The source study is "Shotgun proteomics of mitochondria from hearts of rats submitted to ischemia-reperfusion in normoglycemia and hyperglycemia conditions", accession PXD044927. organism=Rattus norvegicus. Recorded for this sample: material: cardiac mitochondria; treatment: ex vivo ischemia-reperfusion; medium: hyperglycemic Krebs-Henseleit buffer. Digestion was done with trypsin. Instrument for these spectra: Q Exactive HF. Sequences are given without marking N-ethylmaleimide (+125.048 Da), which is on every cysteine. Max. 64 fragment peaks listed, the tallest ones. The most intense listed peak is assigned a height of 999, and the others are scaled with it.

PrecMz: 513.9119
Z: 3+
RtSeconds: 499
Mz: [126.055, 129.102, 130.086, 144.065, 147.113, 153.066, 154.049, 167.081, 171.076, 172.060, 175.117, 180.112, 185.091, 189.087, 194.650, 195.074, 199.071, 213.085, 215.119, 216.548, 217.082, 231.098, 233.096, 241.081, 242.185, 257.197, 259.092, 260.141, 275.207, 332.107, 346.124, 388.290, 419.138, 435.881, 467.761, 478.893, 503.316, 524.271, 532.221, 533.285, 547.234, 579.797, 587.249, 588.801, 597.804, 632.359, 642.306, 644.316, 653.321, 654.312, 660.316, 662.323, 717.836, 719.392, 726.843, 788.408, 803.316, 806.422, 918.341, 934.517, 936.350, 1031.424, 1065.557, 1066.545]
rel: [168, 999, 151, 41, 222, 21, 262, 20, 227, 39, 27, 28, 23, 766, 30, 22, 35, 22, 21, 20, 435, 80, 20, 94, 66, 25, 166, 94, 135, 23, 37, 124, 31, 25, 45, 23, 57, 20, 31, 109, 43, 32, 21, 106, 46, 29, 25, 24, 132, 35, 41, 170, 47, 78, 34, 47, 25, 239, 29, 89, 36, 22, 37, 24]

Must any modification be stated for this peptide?
No modification to report.

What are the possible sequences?
SEEEMKSSEDLKK 99%

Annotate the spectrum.
129.102,y1-H2O
130.086,y1-NH3
147.113,y1
189.087,a2
194.650,y3++
199.071,b2-H2O
217.082,b2
231.098,internal EE-CO
241.081,internal EE-H2O
242.185,internal LK
257.197,y2-H2O
259.092,internal EE
260.141,internal MK
275.207,y2
332.107,internal SED
346.124,b3
388.290,y3
419.138,internal SSED
467.761,y8++
503.316,y4
533.285,y9++
588.801,y10-H2O++
597.804,y10++
632.359,y5
653.321,y11-H2O++
662.323,y11++
717.836,y12-H2O++
719.392,y6
726.843,y12++
788.408,y7-H2O
803.316,b7-H2O
806.422,y7
934.517,y8
1065.557,y9

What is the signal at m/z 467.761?
The ion y8++ accounts for m/z 467.761: the last 8 residues (KSSEDLKK), charge 2+.

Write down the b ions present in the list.
b2 and b3.

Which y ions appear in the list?
y1, y2, y3, y4, y5, y6, y7, y8, y9, y10, y11 and y12.

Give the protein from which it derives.
Myoglobin (Mb, Q9QZ76), residues 52 to 64.